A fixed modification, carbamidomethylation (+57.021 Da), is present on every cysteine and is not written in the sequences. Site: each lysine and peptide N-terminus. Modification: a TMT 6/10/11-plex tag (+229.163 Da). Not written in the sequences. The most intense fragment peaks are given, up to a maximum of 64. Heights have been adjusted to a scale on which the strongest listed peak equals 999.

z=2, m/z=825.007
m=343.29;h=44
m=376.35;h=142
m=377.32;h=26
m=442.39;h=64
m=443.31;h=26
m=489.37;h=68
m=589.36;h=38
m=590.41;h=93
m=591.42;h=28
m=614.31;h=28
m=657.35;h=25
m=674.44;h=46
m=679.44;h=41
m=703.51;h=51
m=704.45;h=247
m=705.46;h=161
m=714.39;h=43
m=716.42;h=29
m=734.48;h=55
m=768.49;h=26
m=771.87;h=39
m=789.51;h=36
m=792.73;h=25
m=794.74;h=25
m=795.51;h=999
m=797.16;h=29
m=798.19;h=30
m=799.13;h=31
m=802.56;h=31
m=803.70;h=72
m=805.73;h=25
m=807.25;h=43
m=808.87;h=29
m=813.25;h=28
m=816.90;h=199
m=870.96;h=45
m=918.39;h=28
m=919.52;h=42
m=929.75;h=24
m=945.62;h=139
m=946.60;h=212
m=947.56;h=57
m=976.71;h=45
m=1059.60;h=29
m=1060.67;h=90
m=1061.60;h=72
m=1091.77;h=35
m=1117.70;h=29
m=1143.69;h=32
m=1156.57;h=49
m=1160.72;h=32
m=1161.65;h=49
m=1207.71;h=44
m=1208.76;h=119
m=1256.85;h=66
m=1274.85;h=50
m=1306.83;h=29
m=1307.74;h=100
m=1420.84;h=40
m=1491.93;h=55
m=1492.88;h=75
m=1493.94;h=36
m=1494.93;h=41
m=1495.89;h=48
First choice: LVFDNQLTIK
Confidence: near certain
Other candidates: none close
Modifications: only the fixed ones; Calculated monoisotopic mass: 1647.9965 Da; Explained intensity: 38%; Backbone bonds with an ion: 8 of 9; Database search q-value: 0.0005; Neutral mass: 1647.999 Da
Interpreted peaks: b1 = 343.29, y1 = 376.35, y1+i = 377.32, b2 = 442.39, b2+i = 443.31, y2 = 489.37, b3 = 589.36, y3 = 590.41, y3+i = 591.42, y4 = 703.51, b4 = 704.45, p-NH3^2 = 816.90, y6 = 945.62, b6 = 946.60, b6+i = 947.56, b7 = 1059.60, y7 = 1060.67, y7+i = 1061.60, b8-NH3 = 1143.69, b8 = 1160.72, y8 = 1207.71, y9 = 1306.83

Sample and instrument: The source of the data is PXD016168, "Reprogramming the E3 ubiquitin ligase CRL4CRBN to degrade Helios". Sample organism: Homo sapiens. Experimental condition: run type: fraction series; strain: Jurkat; material: cells; health: T-cell acute lymphoblastic leukemia cell line; time: 4 hours; tmt channels: vehicle (DMSO) x3, ALV1 1 µM, ALV2 1 µM; fraction: 24. Peptides were produced with trypsin as the protease. Acquisition: CID on Orbitrap Fusion Lumos. The fragment scans are low resolution (about ±0.5 m/z).